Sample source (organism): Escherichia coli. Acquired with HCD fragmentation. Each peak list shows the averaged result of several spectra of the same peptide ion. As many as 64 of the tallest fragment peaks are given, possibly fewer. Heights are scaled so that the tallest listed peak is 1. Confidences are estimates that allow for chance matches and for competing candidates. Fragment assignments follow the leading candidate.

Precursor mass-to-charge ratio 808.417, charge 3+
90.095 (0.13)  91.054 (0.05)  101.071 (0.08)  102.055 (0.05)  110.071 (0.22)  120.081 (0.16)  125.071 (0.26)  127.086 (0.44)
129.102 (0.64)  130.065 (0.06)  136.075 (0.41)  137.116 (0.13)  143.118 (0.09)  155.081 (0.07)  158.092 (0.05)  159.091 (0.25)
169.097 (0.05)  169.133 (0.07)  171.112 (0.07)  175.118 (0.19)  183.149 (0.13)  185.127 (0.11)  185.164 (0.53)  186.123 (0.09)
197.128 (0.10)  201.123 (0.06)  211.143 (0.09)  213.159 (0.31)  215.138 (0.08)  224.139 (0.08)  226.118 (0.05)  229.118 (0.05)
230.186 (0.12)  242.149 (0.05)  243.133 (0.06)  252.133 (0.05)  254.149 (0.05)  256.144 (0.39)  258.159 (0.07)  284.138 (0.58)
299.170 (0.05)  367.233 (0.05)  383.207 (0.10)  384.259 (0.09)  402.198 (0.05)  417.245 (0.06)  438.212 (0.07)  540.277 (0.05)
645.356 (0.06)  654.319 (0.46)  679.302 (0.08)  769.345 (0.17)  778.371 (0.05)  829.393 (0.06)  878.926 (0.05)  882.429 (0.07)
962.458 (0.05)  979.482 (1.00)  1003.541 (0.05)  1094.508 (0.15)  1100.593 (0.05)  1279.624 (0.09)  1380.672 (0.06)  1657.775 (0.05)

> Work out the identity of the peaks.
136.075 imm. Y
158.092 y_1-NH3
159.091 imm. W
175.118 y_1
183.149 internal PL-CO
185.164 a_2
186.123 internal GK
201.123 internal LD-CO
211.143 internal PL
213.159 b_2
229.118 internal LD
256.144 internal PW-CO
258.159 y_2-H2O
284.138 internal PW
367.233 b_3-NH3
383.207 internal PWV
384.259 b_3
402.198 internal TGKD
540.277 y_4
654.319 y_5
769.345 y_6
829.393 y_15++
878.926 y_16++
882.429 y_7
962.458 y_8-NH3
979.482 y_8
1094.508 y_9
1279.624 y_11
1380.672 y_12
1657.775 y_15

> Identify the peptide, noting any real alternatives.
LVK[Carbamyl]PWVGGYTGKDPLDNTYTR - 0.98

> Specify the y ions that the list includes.
y1, y4, y5, y6, y7, y8, y9, y11, y12, y15 and y16.

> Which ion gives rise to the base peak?
m/z 979.482 corresponds to y_8, i.e. the last 8 residues (PLDNTYTR), charge 1+.